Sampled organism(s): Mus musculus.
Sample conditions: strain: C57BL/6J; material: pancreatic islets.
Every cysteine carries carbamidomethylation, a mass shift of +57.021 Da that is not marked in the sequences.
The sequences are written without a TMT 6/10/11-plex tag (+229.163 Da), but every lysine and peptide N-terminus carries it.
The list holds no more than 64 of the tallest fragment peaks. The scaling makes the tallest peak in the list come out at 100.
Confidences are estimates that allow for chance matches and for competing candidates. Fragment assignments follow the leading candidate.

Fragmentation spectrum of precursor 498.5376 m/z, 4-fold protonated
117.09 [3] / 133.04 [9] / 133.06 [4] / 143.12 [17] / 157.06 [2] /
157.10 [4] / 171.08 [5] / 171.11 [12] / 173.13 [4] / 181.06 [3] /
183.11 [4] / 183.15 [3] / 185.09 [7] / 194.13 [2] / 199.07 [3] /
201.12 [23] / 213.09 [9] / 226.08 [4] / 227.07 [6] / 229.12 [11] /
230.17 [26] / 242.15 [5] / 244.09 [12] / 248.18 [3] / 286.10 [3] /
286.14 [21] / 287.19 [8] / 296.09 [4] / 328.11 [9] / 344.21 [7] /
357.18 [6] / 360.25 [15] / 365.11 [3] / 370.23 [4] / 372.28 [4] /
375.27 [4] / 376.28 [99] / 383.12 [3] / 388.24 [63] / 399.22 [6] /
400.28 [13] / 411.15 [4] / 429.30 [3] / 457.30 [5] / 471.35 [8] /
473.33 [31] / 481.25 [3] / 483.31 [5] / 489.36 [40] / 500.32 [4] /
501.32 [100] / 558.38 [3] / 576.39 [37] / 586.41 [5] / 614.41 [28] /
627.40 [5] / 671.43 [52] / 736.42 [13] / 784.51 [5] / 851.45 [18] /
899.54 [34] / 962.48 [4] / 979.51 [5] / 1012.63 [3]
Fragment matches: 501.32 -> b3+, 376.28 -> y1+, 388.24 -> b2+, 671.43 -> b5+, 489.36 -> y2+, 576.39 -> y3+, 899.54 -> b7+, 473.33 -> a3+, 614.41 -> b4+, 230.17 -> whole tag, 201.12 -> SL internal, 286.14 -> GLD internal, 851.45 -> y5+, 143.12 -> LG-CO internal, 360.25 -> a2+, 736.42 -> y4+, 171.11 -> LG internal, 244.09 -> QN[Deamidated] internal, 229.12 -> LD internal, 133.04 -> imm C(cam), 287.19 -> b1+, 471.35 -> y2-H2O+, 399.22 -> LGLD internal, 357.18 -> DLQ internal, 242.15 -> LQ internal, 784.51 -> b6+, 483.31 -> b3-H2O+, 586.41 -> a4+, 979.51 -> y6+, 173.13 -> SL-CO internal, 962.48 -> y6-NH3+, 370.23 -> b2-H2O+, 183.11 -> SL-H2O internal, 1012.63 -> b8+, 558.38 -> y3-H2O+, 481.25 -> y6-H2O++
Peptide: GTILGLDLQN[Deamidated]CSLK
Est. probability: 0.98
Close rivals: none found
Monoisotopic mass: 1990.1175 Da | Backbone bonds with an ion: 13 of 13 | Species: Mus musculus | Neutral mass: 1990.121 Da | Residues whose order the peaks leave open: none